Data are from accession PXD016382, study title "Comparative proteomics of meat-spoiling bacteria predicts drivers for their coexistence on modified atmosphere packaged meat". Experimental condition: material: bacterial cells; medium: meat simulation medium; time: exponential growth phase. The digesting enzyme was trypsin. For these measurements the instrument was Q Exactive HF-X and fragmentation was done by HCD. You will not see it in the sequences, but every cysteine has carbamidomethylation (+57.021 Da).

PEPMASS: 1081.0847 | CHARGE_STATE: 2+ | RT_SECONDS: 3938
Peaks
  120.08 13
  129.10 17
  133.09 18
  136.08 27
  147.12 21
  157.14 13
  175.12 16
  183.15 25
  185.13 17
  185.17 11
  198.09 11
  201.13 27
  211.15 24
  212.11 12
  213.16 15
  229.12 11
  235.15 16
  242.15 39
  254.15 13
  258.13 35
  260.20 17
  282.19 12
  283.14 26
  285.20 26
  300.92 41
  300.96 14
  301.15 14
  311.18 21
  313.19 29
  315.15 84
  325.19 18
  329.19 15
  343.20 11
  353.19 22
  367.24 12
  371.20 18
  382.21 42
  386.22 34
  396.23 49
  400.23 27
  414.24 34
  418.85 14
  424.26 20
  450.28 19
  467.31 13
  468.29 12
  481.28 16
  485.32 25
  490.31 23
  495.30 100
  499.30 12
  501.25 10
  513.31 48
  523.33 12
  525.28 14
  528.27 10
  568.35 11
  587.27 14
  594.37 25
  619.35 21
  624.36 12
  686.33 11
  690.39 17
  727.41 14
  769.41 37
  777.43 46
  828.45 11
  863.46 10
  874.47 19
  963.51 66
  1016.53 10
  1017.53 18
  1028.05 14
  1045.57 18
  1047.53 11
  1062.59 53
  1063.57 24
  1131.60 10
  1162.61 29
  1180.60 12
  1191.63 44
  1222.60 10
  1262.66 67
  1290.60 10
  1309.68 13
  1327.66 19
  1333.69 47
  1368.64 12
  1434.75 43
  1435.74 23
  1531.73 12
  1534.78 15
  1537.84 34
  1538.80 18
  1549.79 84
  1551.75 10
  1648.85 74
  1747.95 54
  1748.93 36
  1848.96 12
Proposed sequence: LAGATVVDTAAEVWSAEMVIK
Estimated confidence: 0.99
Explained intensity: 48%
Bonds covered: 18 of 20
Source protein: Alanine dehydrogenase (ald, A0A1D2KR64)
Location: 52-72
Taxon: Brochothrix thermosphacta
Observed mass: 2160.155 Da
Matched peaks: 147.12 [y1] | 260.20 [y2] | 490.31 [y4] | 619.35 [y5] | 690.39 [y6] | 777.43 [y7] | 963.51 [y8] | 1062.59 [y9] | 1191.63 [y10] | 1262.66 [y11] | 1333.69 [y12] | 1434.75 [y13] | 1549.79 [y14] | 1648.85 [y15] | 1848.96 [y17] | 185.13 [b2] | 242.15 [b3] | 313.19 [b4] | 414.24 [b5] | 513.31 [b6] | 727.41 [b8] | 828.45 [b9] | 129.10 [y1-H2O] | 396.23 [b5-H2O] | 495.30 [b6-H2O] | 594.37 [b7-H2O] | 157.14 [a2] | 285.20 [a4] | 185.17 [int VI-CO] | 201.13 [int TV] | 213.16 [int VI] | 229.12 [int EV] | 301.15 [int AGAT] | 329.19 [int GATV] | 371.20 [int AAEV]